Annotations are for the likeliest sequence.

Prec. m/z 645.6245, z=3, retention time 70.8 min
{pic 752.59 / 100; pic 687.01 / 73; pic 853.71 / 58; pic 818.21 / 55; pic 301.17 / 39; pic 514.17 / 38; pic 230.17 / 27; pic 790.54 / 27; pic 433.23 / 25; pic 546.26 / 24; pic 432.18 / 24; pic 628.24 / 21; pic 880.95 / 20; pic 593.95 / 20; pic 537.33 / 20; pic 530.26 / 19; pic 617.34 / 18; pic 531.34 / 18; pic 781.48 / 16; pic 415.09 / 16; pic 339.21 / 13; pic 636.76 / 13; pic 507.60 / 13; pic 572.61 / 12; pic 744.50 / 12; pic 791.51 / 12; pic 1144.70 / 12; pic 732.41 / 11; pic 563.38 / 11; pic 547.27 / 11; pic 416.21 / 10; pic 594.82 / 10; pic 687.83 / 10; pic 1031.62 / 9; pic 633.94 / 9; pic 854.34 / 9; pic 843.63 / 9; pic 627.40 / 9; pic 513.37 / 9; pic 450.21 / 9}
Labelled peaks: 230.17 (b2), 301.17 (b3), 415.09 (b4-NH3), 432.18 (b4), 513.37 (y5-H2O), 537.33 (y9²⁺), 546.26 (b5-NH3), 547.27 (b5-NH3 M+1), 563.38 (b5), 593.95 (y10²⁺), 687.01 (y11²⁺), 752.59 (y12²⁺), 818.21 (y13²⁺), 853.71 (y14²⁺), 880.95 (b15²⁺)
Best candidate: DNAMMWLEEFHADGLR
Reliability: 99%
Modified residues: none
Molecular formula: C84H123N23O26S2
Monoisotopic mass: 1933.8451 Da
Intensity explained: 58%
Backbone bonds with an ion: 7 of 15
Precursor neutral mass: 1933.852 Da
Order not shown by the fragments: D1-N2, E8-L15

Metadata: The biological source of the sample is Cutibacterium granulosum DSM 20700. Enzyme: trypsin. The fragmentation method was CID, and the measurements were made on Orbitrap Fusion Lumos. The fragment scans are low resolution (about ±0.5 m/z).